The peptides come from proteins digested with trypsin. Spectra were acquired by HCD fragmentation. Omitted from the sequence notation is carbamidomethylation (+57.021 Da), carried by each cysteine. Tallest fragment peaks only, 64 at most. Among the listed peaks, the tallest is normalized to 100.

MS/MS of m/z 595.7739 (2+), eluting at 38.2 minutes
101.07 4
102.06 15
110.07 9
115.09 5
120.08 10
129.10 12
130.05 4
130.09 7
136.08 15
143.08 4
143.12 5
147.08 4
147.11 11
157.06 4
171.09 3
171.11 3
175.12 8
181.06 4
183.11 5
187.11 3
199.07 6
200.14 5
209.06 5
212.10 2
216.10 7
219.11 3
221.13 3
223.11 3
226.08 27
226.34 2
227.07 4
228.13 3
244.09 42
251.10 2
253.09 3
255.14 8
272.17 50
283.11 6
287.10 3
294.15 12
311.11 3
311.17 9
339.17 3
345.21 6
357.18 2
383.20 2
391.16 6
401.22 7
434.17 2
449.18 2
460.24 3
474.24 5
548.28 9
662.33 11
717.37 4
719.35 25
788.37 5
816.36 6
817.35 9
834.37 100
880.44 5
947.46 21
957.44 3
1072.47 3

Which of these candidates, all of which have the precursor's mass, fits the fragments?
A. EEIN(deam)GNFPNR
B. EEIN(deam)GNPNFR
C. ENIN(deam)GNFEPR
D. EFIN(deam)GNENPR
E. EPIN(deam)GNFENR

The peptide is ENIN(deam)GNFEPR (C).

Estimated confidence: 99%
Marked peaks: 102.06 (a1), 120.08 (immonium F), 175.12 (y1), 200.14 (NI-CO internal), 216.10 (a2), 226.08 (b2-H2O), 227.07 (b2-NH3), 228.13 (NI internal), 244.09 (b2), 255.14 (y2-NH3), 272.17 (y2), 287.10 (N(deam)GN internal), 339.17 (b3-H2O), 357.18 (b3), 383.20 (y3-H2O), 391.16 (NFE internal), 401.22 (y3), 434.17 (N(deam)GNF internal), 474.24 (y8(2+)), 548.28 (y4), 662.33 (y5), 719.35 (y6), 816.36 (y7-H2O), 817.35 (y7-NH3), 834.37 (y7), 947.46 (y8)